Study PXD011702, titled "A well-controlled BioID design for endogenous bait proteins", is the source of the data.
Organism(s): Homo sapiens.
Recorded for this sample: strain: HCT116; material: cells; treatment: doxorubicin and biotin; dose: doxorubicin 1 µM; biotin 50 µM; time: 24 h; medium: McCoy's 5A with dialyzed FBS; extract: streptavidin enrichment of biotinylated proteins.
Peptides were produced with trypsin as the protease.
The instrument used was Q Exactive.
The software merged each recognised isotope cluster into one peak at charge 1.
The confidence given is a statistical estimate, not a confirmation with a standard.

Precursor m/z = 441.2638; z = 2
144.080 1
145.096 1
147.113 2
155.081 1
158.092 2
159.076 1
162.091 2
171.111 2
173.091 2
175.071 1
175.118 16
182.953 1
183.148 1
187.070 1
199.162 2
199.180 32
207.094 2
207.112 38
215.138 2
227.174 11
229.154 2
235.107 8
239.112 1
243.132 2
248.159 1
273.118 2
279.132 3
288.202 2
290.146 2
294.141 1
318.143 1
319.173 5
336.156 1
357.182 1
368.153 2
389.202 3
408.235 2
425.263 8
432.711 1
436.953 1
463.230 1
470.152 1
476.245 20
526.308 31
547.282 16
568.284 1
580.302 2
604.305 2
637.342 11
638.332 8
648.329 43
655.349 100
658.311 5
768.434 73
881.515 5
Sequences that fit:
1. ILETHLR (0.98)
Modified residues: none | Error: -0.0 ppm | Share of listed intensity explained: 62% | Bond coverage: 6 of 6 | Observed mass: 880.513 Da | Stretches of unproven order: none
Annotation: 158.092 = y1-NH3 | 175.118 = y1 | 199.180 = a2 | 215.138 = int. LE-CO | 227.174 = b2 | 239.112 = int. TH | 243.132 = int. LE | 288.202 = y2 | 319.173 = y5-H2O++ | 368.153 = int. ETH | 408.235 = y3-NH3 | 425.263 = y3 | 526.308 = y4 | 637.342 = y5-H2O | 655.349 = y5 | 768.434 = y6 | 881.515 = p